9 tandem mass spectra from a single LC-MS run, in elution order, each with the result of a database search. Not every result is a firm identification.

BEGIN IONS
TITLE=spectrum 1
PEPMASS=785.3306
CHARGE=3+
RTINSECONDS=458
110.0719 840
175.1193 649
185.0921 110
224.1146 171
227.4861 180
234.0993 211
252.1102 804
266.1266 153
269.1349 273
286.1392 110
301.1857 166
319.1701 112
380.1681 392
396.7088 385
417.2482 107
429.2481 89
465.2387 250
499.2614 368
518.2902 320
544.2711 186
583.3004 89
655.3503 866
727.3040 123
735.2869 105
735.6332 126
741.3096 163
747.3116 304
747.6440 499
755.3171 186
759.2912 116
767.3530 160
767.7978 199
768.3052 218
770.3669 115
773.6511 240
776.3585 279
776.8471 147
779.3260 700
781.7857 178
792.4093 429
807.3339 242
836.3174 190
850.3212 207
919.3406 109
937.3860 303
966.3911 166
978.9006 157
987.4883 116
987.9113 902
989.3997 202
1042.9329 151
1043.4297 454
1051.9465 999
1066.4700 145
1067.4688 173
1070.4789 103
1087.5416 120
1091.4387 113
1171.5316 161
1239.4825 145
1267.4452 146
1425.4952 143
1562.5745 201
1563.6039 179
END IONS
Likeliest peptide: GGHQTMESC[Carbamidomethyl]QETGHHHTLER, carrying a sodium ion in place of a proton (+21.982 Da) at an undetermined site (high)
Protein: Desmocollin 2 (DSC2, A0A3Q1M6K2)
Protein positions: 783-802
What each peak is: 110.0719 H immonium | 175.1193 y1 | 224.1146 a3 | 234.0993 b3-H2O | 252.1102 b3 | 266.1266 HQ internal | 319.1701 y5-H2O²⁺ | 380.1681 b4 | 396.7088 y6²⁺ | 417.2482 y3 | 465.2387 y7²⁺ | 518.2902 y4 | 544.2711 y9²⁺ | 655.3503 y5 | 741.3096 b7 | 747.3116 y18³⁺ | 747.6440 y18³⁺+i | 755.3171 y12-NH3²⁺ | 779.3260 parent-H2O³⁺ | 781.7857 b14²⁺ | 792.4093 y6 | 807.3339 y13²⁺ | 850.3212 b15²⁺ | 937.3860 y15²⁺ | 978.9006 y16-H2O²⁺ | 987.9113 y16²⁺ | 1042.9329 y17-H2O²⁺ | 1043.4297 y17-NH3²⁺ | 1051.9465 y17²⁺ | 1087.5416 y9 | 1267.4452 b11 | 1425.4952 b13 | 1562.5745 b14

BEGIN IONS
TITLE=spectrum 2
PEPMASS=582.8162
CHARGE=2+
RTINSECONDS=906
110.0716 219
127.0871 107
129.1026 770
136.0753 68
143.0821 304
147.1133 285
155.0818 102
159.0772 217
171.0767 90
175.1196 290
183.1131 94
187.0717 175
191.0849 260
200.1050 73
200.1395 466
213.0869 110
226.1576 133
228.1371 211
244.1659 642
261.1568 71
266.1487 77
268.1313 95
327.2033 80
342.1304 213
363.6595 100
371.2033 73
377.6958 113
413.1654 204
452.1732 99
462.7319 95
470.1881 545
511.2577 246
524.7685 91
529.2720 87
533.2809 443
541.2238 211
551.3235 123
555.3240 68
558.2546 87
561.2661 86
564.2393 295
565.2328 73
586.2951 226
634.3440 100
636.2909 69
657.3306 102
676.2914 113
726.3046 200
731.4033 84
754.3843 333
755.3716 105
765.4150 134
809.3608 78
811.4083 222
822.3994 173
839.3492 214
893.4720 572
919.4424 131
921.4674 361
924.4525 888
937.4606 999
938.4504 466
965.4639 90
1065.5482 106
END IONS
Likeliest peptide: VKGDVDVSVPK with a sodium ion in place of a proton (+21.982 Da) (unlocalised) (high)
Protein: AHNAK nucleoprotein (AHNAK, A0A3Q1NE82)
What each peak is: 129.1026 y1-H2O | 147.1133 y1 | 226.1576 y2-H2O | 244.1659 y2 | 524.7685 y10-NH3²⁺ | 533.2809 y10²⁺ | 636.2909 b6 | 765.4150 y7 | 822.3994 b8 | 893.4720 a9 | 919.4424 y9-H2O | 921.4674 b9 | 937.4606 y9 | 1065.5482 y10

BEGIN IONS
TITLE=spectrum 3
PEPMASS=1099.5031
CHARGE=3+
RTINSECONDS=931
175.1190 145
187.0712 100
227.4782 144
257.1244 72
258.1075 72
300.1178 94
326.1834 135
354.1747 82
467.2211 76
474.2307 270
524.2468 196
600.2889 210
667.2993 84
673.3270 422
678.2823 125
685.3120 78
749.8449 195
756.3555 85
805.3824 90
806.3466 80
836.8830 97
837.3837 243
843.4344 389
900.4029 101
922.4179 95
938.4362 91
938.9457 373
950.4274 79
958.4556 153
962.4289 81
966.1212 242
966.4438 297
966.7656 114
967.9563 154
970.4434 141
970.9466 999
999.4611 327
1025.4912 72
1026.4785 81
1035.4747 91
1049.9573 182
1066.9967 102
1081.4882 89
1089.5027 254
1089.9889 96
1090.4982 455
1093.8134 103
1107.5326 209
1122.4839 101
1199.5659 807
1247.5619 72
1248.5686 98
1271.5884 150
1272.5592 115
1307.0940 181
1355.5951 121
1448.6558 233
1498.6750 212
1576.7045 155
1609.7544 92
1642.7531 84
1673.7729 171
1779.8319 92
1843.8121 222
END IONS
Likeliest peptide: GEAGSP[Oxidation]GIAGP[Oxidation]KGEDGKDGSP[Oxidation]GEP[Oxidation]GANGLP[Oxidation]GAAGER (very low)
What each peak is: 175.1190 y1 | 187.0712 b2 | 258.1075 b3 | 667.2993 b8-H2O | 673.3270 y7 | 685.3120 b8 | 756.3555 b9 | 843.4344 y9 | 900.4029 b20²⁺ | 962.4289 y21-H2O²⁺ | 1049.9573 b23²⁺ | 1093.8134 parent-NH3³⁺ | 1355.5951 b15

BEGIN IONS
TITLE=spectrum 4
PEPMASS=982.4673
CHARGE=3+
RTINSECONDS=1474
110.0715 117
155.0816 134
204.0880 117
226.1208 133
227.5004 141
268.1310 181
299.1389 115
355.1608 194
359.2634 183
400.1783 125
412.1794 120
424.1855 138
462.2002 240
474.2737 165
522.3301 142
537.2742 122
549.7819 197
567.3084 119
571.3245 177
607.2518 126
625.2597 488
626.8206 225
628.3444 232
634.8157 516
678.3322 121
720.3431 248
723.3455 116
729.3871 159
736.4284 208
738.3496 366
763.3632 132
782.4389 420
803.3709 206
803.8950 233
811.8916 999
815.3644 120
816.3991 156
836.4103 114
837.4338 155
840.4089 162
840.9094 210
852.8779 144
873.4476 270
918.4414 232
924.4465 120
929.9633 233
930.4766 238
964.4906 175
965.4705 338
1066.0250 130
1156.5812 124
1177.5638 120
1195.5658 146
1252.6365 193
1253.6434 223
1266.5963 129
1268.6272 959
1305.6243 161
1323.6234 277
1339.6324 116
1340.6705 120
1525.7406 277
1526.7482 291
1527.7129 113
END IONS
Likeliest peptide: GPTGSP[Oxidation]GTSGPP[Oxidation]GLAGPP[Oxidation]GSP[Oxidation]GPQGSTGP[Oxidation]P[Oxidation]GIR (very low)
What each peak is: 155.0816 b2 | 226.1208 PQ internal | 268.1310 GPP[Oxidation] internal | 355.1608 SGPP[Oxidation] internal | 400.1783 b5 | 549.7819 y11²⁺ | 571.3245 y5 | 628.3444 y6 | 634.8157 y13²⁺ | 678.3322 y14²⁺ | 729.3871 y7 | 763.3632 y16²⁺ | 803.3709 y17-NH3²⁺ | 811.8916 y17²⁺ | 815.3644 b10 | 840.4089 y18²⁺ | 840.9094 y18²⁺+i | 873.4476 y9 | 1066.0250 y23²⁺ | 1177.5638 b14-H2O | 1195.5658 b14 | 1266.5963 b15 | 1268.6272 y13 | 1305.6243 b16-H2O | 1323.6234 b16 | 1525.7406 y16 | 1526.7482 y16+i

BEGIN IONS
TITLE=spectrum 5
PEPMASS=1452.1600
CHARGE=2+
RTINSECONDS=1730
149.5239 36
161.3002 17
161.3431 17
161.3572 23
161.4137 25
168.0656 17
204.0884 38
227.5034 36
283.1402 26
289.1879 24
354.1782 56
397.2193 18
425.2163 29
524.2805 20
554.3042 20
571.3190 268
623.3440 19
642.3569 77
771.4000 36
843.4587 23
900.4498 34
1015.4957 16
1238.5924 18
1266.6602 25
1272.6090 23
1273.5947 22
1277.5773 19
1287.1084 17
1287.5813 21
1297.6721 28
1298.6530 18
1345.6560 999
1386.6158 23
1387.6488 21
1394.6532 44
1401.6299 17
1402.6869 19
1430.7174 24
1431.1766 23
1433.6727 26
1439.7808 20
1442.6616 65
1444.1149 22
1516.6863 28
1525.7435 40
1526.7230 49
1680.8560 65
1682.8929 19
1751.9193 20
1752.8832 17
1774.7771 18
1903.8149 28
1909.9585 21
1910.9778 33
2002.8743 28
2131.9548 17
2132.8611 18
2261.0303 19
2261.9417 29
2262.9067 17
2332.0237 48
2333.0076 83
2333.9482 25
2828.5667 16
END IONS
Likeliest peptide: VTEGTIREEQEEDEEEVEEAPGQAAK isolated at M+1 (high)
Explained intensity: 32%
Protein: Protein 4.1 (EPB41L2, A0A3Q1LWK1)
Protein positions: 803-828
Order taken from the database: V1-E9, Q10-E11, P21-Q23, A24-K26
What each peak is: 283.1402 PGQ internal | 289.1879 y3 | 354.1782 APGQ internal | 425.2163 PGQAA internal | 554.3042 y6-NH3 | 571.3190 y6 | 642.3569 y7 | 771.4000 y8 | 900.4498 y9 | 1015.4957 b9 | 1272.6090 b11 | 1386.6158 y13 | 1401.6299 b12 | 1442.6616 parent-H2O²⁺ | 1516.6863 b13 | 1774.7771 b15 | 1903.8149 b16 | 2002.8743 b17 | 2131.9548 b18 | 2332.0237 b20 | 2333.0076 b20+i

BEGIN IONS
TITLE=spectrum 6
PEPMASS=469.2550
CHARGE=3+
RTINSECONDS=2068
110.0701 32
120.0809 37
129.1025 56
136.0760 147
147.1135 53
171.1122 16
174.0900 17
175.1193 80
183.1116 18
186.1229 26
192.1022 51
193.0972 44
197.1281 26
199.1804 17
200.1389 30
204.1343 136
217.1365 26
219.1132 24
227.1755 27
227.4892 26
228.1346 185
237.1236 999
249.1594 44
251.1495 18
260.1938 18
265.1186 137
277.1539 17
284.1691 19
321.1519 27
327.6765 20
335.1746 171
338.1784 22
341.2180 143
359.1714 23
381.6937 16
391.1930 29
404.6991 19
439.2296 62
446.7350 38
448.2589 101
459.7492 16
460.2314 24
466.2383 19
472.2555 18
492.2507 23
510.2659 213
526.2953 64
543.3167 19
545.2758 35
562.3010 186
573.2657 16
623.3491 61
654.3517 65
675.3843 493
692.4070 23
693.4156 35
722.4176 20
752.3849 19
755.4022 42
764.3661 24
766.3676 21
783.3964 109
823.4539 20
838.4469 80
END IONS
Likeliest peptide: [Delta:H(2)C(2)]-TRLEQEIATYR (moderate)
What each peak is: 136.0760 Y immonium | 175.1193 y1 | 284.1691 b2 | 321.1519 y2-NH3 | 327.6765 b5²⁺ | 338.1784 y2 | 439.2296 y3 | 492.2507 y4-H2O | 510.2659 y4 | 526.2953 b4 | 623.3491 y5 | 654.3517 b5 | 752.3849 y6 | 755.4022 a6 | 766.3676 b6-NH3 | 783.3964 b6

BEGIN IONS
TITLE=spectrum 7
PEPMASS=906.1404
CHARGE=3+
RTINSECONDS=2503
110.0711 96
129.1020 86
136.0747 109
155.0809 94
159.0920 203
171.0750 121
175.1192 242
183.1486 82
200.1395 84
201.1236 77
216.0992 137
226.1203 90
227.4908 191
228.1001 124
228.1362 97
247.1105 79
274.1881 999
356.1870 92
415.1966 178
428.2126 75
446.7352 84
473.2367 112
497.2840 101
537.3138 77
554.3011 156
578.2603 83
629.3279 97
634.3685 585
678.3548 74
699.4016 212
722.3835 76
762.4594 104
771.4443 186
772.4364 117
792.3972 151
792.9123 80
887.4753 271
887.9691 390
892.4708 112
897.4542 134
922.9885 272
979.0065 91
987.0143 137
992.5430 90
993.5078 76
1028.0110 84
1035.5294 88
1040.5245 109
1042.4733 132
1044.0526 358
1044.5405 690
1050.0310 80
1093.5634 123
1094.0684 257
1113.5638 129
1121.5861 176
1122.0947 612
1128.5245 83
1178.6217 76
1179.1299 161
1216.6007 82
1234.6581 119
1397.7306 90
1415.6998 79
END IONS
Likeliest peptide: GSTNLGVNQAGFTLHSAIYAARPDVR isolated at M+1 (high)
Explained intensity: 46%
Protein: Alpha-adducin (ADD1, A0A3Q1MTX3)
Protein positions: 210-235
Order taken from the database: G1-N4, G11-L14, H15-D24
What each peak is: 110.0711 H immonium | 136.0747 Y immonium | 175.1192 y1 | 228.1001 b3-H2O | 274.1881 y2 | 473.2367 b5 | 629.3279 b7 | 678.3548 y12²⁺ | 887.4753 y16²⁺ | 887.9691 y16²⁺+i | 922.9885 y17²⁺ | 987.0143 y18²⁺ | 993.5078 b20-NH3²⁺ | 1035.5294 y19-NH3²⁺ | 1044.0526 y19²⁺ | 1093.5634 y20²⁺ | 1094.0684 y20²⁺+i | 1113.5638 y21-NH3²⁺ | 1122.0947 y21²⁺ | 1128.5245 b12-H2O | 1178.6217 y22²⁺ | 1179.1299 y22²⁺+i

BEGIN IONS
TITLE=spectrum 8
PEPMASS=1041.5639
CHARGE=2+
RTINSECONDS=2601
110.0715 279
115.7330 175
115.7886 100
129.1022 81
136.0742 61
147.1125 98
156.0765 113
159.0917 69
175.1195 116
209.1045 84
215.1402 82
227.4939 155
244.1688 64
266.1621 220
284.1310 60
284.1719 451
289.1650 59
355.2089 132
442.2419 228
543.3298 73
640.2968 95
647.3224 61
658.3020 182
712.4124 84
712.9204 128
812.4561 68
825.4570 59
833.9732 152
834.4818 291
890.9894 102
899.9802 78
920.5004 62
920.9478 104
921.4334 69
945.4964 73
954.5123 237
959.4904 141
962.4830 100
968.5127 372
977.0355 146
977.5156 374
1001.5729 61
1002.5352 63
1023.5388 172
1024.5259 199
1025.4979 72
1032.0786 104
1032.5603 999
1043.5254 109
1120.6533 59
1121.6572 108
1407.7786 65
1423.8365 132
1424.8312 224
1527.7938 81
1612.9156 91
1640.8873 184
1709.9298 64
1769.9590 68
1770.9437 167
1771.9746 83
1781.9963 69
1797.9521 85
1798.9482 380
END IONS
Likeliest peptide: ELGDKDFRPLQNLLSAHK isolated at M+1 (high)
Explained intensity: 37%
Protein: Gasdermin C (GSDMC, Q2KJ26)
Protein positions: 15-32
Order taken from the database: E1-D4, K5-D6, F7-R8, P9-L14
What each peak is: 110.0715 H immonium | 129.1022 y1-H2O | 147.1125 y1 | 215.1402 a2 | 266.1621 y2-H2O | 284.1719 y2 | 355.2089 y3 | 442.2419 y4 | 640.2968 b6-H2O | 658.3020 b6 | 712.4124 y12²⁺ | 712.9204 y12²⁺+i | 825.4570 y14-NH3²⁺ | 833.9732 y14²⁺ | 834.4818 y14²⁺+i | 959.4904 b17-NH3²⁺ | 1120.6533 y10 | 1121.6572 y10+i | 1769.9590 a16 | 1797.9521 b16 | 1798.9482 b16+i

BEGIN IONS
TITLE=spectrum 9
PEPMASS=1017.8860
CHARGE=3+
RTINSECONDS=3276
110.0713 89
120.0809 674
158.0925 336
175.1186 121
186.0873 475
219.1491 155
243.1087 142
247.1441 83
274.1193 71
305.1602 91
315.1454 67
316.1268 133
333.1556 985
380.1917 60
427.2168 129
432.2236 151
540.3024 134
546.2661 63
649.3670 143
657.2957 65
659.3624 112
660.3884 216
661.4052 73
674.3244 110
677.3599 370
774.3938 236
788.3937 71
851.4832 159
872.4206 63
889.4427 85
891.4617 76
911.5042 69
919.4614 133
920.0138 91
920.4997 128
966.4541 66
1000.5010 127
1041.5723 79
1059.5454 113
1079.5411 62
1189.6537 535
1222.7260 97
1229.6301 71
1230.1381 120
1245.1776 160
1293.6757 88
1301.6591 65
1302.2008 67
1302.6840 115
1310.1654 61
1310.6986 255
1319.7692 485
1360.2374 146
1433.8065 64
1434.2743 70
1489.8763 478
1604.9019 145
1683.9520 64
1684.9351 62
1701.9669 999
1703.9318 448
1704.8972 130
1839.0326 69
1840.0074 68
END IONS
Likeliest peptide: NAFVNQPTVELHPN[Deamidated]GLPPSYTIILLFR (very high)
Precursor mass error: +4.3 ppm
Explained intensity: 75%
Order taken from the database: N1-A2, P7-T8, V9-L11, G15-L16, P18-F26
What each peak is: 110.0713 H immonium | 120.0809 F immonium | 158.0925 a2 | 175.1186 y1 | 186.0873 b2 | 219.1491 FV-CO internal | 243.1087 NQ internal | 247.1441 FV internal | 305.1602 a3 | 315.1454 b3-H2O | 316.1268 b3-NH3 | 333.1556 b3 | 380.1917 ELH internal | 427.2168 PTVE internal | 432.2236 b4 | 540.3024 PTVEL internal | 546.2661 b5 | 657.2957 b6-NH3 | 660.3884 y11²⁺ | 674.3244 b6 | 677.3599 PTVELH internal | 851.4832 y15²⁺ | 872.4206 b8 | 911.5042 y16-NH3²⁺ | 920.0138 y16²⁺ | 1189.6537 y21²⁺ | 1222.7260 y10 | 1245.1776 y22-NH3²⁺ | 1302.2008 y23-NH3²⁺ | 1310.6986 y23²⁺ | 1319.7692 y11 | 1360.2374 y24²⁺ | 1489.8763 y13 | 1604.9019 y14 | 1683.9520 y15-H2O | 1684.9351 y15-NH3 | 1701.9669 y15 | 1839.0326 y16

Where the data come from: Sampled organism(s): Bos taurus. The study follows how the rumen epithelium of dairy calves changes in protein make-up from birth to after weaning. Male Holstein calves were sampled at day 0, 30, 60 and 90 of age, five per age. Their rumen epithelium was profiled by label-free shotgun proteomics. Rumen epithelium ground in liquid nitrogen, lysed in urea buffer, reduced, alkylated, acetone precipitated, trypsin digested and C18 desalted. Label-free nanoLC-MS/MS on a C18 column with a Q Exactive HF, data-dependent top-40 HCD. Recorded for this sample: strain: Holstein; material: rumen epithelium. Proteins were proteolysed with trypsin. The instrument in this experiment was Q Exactive HF; ions were fragmented by HCD.